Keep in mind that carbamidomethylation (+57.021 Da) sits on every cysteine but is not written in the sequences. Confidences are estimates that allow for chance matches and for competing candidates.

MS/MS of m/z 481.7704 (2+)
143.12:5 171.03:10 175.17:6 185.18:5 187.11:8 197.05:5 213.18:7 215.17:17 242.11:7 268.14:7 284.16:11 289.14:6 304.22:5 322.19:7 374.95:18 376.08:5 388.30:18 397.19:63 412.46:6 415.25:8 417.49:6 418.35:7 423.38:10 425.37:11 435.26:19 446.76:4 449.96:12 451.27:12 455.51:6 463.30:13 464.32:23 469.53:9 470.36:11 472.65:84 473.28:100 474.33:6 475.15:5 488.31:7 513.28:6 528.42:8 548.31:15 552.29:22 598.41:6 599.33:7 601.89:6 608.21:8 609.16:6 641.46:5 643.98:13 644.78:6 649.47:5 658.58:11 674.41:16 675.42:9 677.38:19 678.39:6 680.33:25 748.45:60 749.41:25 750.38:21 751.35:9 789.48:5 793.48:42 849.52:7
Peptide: LTAELIM(ox)R
Confidence in the match: confident
Next best: none
Matched intensity: 43%
Bonds covered: 7 of 7
Source protein: U2A'/phosphoprotein 32 family A C-terminal domain-containing protein (CHLRE_16g679600v5, A0A2K3CV63)
Location: 18-25
Precursor neutral mass: 961.526 Da
Explained peaks: 175.17: y1 | 187.11: a2 | 197.05: b2-H2O | 215.17: b2 | 268.14: b3-H2O | 304.22: y2-H2O | 322.19: y2 | 374.95: y6²⁺ | 397.19: b4-H2O | 415.25: b4 | 425.37: y7²⁺ | 435.26: y3 | 472.65: prec-H2O²⁺ | 528.42: b5 | 548.31: y4 | 641.46: b6 | 677.38: y5 | 678.39: y5 isotope | 748.45: y6 | 749.41: y6 isotope | 849.52: y7

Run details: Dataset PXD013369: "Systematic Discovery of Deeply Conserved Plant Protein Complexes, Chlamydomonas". Derived from Chlamydomonas reinhardtii. Sample conditions: run type: fraction series; strain: UTEX 2337 (cell wall-less); material: whole cells; extract: nuclear extract (CelLytic PN kit); method: size exclusion fractionation (BioSep-SEC-s4000), Orbitrap Fusion; fraction: 27. Cleaved with trypsin. Fragment tolerance: 0.5 m/z.